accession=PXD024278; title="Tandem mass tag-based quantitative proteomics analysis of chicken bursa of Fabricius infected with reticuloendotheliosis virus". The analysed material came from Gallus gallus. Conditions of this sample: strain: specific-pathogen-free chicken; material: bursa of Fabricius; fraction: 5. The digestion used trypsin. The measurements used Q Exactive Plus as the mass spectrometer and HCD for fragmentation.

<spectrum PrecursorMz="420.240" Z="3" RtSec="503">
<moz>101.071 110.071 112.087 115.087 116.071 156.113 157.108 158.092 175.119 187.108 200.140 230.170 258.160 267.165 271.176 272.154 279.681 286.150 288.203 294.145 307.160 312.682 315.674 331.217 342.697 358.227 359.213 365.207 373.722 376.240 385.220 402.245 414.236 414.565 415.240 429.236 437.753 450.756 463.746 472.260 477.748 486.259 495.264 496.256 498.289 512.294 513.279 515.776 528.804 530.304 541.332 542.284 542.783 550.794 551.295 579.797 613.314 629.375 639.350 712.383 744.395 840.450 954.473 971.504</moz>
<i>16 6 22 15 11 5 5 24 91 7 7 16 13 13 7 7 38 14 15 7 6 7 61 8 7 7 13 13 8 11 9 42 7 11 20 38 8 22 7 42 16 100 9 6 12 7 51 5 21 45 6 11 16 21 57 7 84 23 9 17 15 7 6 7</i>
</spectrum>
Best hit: [TMT6plex]-ERDVQNIR
ID confidence: 99%
PTMs: a TMT 6/10/11-plex tag on the N-terminus | Elemental formula: C49[13C]4H92N17[15N]O17 | Theoretical neutral mass: 1257.6992 Da | Intensity explained: 66% | Bonds covered: 7 of 7 | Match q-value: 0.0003 | Protein: Smad nuclear interacting protein 1 (SNIP1, A0A8V0YWQ4) | Protein's organism: Gallus gallus | Measured neutral mass: 1257.698 Da | Residues whose order the peaks leave open: none
Ion assignments: 101.071 Q immonium; 112.087 R-NH3 immonium; 157.108 y1-H2O; 158.092 y1-NH3; 175.119 y1; 230.170 tag ion; 258.160 b2++; 271.176 y2-NH3; 288.203 y2; 307.160 b3-NH3++; 315.674 b3++; 331.217 a1; 359.213 b1; 365.207 b4++; 385.220 y3-NH3; 402.245 y3; 414.236 precursor-H2O+++; 414.565 precursor-NH3+++; 429.236 b5++; 450.756 y7++; 477.748 b6-NH3++; 486.259 b6++; 498.289 b2-NH3; 512.294 y4-H2O; 513.279 y4-NH3; 530.304 y4; 613.314 b3-NH3; 629.375 y5; 712.383 b4-NH3; 744.395 y6; 971.504 b6